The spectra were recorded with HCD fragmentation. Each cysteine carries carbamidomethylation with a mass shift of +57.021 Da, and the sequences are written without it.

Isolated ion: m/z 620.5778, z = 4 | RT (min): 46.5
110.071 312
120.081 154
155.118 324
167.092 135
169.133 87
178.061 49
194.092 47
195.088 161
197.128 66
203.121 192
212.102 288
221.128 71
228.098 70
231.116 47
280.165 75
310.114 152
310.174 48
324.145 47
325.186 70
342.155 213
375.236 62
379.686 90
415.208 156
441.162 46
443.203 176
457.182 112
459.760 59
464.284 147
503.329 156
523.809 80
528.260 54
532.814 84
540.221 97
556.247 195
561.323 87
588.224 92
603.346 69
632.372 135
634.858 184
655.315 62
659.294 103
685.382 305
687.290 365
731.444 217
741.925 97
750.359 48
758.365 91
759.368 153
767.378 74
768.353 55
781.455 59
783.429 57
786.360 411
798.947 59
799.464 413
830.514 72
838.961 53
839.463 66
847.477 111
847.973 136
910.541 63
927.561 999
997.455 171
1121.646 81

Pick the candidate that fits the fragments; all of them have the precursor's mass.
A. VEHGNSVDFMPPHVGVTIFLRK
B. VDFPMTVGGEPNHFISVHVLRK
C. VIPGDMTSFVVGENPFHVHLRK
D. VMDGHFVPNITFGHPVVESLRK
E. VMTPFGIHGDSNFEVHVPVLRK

Pick D, VMDGHFVPNITFGHPVVESLRK.

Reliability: very high
Interpreted peaks:
y4+: 503.329
y5+: 632.372
y6+: 731.444
y7+: 830.514
y8+: 927.561
y8++: 464.284
y9++: 532.814
y10+: 1121.646
y10++: 561.323
y11++: 634.858
y12++: 685.382
y13++: 741.925
y14++: 798.947
y15++: 847.477
b2+: 231.116
b5+: 540.221
b6+: 687.290
b7+: 786.360
b9+: 997.455
y8-NH3+: 910.541
y9-H2O++: 523.809
y15-NH3++: 838.961
b7-H2O+: 768.353
a2+: 203.121
a6+: 659.294
a7+: 758.365
int. GH-CO: 167.092
int. VP-CO: 169.133
int. GH: 195.088
int. VP: 197.128
int. PN: 212.102
int. DGH: 310.114
int. PNI: 325.186
int. GHF: 342.155
int. TFGH: 443.203
int. DGHF: 457.182
imm(H): 110.071
imm(F): 120.081
y15-NH3++ 13C: 839.463
y15++ 13C: 847.973